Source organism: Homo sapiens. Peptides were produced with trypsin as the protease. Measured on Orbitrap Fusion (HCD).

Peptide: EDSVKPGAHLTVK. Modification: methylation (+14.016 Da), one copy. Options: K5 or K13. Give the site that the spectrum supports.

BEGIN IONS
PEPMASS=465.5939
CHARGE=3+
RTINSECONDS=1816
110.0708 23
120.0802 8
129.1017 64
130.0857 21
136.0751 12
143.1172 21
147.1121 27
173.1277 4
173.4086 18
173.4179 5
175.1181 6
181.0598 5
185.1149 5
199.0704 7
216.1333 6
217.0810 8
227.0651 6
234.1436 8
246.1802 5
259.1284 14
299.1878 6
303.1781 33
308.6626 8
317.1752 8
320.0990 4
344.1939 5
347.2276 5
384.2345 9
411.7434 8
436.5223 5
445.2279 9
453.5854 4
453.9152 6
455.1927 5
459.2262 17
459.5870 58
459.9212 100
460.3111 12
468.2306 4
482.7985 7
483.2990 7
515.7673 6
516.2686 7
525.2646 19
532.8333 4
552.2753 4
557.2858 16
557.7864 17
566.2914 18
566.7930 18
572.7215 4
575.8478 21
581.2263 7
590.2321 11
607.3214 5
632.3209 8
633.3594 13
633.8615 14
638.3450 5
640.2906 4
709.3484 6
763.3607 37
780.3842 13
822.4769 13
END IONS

y1 at 147.1121, y4 at 460.3111 and y8 at 822.4769 can be explained by K5 but not by K13. The answer is K5, corresponding to EDSVK(me)PGAHLTVK.

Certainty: high, 90%
What each peak is: [(129.10, "y1-H2O"), (459.59, "parent-H2O 3+"), (147.11, "y1"), (110.07, "imm H"), (130.09, "y1-NH3"), (575.85, "y11 2+"), (566.79, "b11-H2O 2+ 13C"), (566.29, "b11-H2O 2+"), (459.23, "b9-H2O 2+"), (633.86, "y12 2+ 13C"), (780.38, "b8-H2O"), (633.36, "y12 2+"), (822.48, "y8"), (460.31, "y4"), (384.23, "y11 3+"), (411.74, "y8 2+"), (217.08, "a2"), (483.30, "y9 2+ 13C"), (482.80, "y9 2+"), (516.27, "b10-H2O 2+ 13C"), (299.19, "y5 2+"), (227.07, "b2-H2O"), (515.77, "b10-H2O 2+"), (709.35, "b7-H2O"), (347.23, "y3"), (246.18, "y2"), (468.23, "b9 2+")]